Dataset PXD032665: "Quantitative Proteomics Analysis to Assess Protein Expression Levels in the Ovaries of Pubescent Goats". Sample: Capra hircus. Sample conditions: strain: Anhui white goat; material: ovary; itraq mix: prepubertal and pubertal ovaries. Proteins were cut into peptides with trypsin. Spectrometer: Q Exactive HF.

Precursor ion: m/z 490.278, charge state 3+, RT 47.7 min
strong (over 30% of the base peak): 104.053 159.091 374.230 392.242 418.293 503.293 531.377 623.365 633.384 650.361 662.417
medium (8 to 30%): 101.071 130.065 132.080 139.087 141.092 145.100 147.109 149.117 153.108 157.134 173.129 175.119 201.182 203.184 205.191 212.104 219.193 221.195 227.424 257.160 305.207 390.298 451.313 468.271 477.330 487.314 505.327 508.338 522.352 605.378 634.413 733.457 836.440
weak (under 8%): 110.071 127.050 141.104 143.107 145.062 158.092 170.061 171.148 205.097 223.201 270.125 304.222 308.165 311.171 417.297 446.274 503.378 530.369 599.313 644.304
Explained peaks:
175.119 y1+
446.274 y4+
503.293 y5+
650.361 y6+
836.440 y7+
392.242 b1+
505.327 b2+
633.384 b3+
158.092 y1-NH3+
257.160 y2-NH3+
487.314 b2-H2O+
477.330 a2+
101.071 imm Q
159.091 imm W
ID: (itraq8)-SLQWFGATVR, probability 99%
Modifications: an iTRAQ 8-plex tag on the N-terminus
Formula: C61[13C]7H105N18[15N]O17
Calculated monoisotopic mass: 1467.8141 Da
Cleavages seen: 7 of 9
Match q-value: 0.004
Source protein: Integrin subunit alpha 5 (ITGA5, A0A8C2S177)
Residues: 187-196
Neutral mass: 1467.812 Da